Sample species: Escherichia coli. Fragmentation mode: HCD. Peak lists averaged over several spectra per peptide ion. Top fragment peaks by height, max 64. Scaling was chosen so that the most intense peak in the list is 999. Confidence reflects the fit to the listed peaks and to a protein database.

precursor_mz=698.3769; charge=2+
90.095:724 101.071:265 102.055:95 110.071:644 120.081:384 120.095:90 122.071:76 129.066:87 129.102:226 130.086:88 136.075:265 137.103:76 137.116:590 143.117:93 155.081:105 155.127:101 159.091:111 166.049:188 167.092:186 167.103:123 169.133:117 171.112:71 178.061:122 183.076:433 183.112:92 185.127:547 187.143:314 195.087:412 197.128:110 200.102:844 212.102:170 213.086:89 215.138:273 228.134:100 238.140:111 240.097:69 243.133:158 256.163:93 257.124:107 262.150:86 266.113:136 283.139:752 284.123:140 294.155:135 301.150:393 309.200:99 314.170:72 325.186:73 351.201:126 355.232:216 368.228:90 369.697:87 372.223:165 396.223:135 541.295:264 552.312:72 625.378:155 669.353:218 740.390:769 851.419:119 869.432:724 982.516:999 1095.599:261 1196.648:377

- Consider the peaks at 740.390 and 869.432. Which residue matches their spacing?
  With a residue mass of 129.043, glutamate (E) matches the gap of 129.042.

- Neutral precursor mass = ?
  1394.739 Da = 2 × (m/z − 1.00728).

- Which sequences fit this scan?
  AQTILEAQGEVAR[+10.0083]
Estimated confidence: 0.99

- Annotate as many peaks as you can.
  Imm-Q = 101.071 | Imm-E = 102.055 | internal VA-CO = 143.117 | internal VA = 171.112 | b2-NH3 = 183.076 | y1 = 185.127 | internal TI-CO = 187.143 | internal TI-H2O = 197.128 | b2 = 200.102 | internal TI = 215.138 | internal LE = 243.133 | y2 = 256.163 | internal AQG = 257.124 | b3-H2O = 283.139 | b3-NH3 = 284.123 | b3 = 301.150 | internal LEA = 314.170 | y3 = 355.232 | b4-H2O = 396.223 | y5 = 541.295 | y6 = 669.353 | y7 = 740.390 | y8-H2O = 851.419 | y8 = 869.432 | y9 = 982.516 | y10 = 1095.599 | y11 = 1196.648

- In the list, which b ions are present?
  b2 and b3.

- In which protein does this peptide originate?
  Modulator of FtsH protease HflK (hflK, P0ABC7), residues 295 to 307.

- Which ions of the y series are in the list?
  y1, y2, y3, y5, y6, y7, y8, y9, y10 and y11.